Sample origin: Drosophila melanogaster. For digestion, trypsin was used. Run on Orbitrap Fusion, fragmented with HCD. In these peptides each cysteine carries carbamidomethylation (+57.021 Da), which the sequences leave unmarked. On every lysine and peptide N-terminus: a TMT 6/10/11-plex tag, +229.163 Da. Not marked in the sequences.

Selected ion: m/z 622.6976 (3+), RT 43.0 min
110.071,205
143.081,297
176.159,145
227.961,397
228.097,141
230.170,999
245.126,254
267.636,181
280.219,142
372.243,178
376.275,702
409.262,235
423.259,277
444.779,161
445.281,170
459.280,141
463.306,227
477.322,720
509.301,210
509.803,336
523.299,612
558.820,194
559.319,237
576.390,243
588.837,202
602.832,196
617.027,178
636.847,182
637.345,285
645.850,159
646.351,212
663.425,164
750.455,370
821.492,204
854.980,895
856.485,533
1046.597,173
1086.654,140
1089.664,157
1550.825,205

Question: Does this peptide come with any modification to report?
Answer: None.

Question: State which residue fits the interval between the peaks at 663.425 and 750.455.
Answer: For a gap of 87.030, the match is serine (S), with residue mass 87.032.

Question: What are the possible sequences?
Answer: KEEAEASSVTK - 0.99

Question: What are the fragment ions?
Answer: cleaved tag = 230.170; y1+ = 376.275; b3++ = 423.259; y2+ = 477.322; b5++ = 523.299; b6++ = 558.820; b6++ iso1 = 559.319; y3+ = 576.390; prec-NH3+++ = 617.027; b8-H2O++ = 636.847; b8-H2O++ iso1 = 637.345; b8++ = 645.850; b8++ iso1 = 646.351; y4+ = 663.425; y5+ = 750.455; y6+ = 821.492

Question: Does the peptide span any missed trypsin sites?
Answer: Missed after K1; count 1.

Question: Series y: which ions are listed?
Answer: y1, y2, y3, y4, y5 and y6.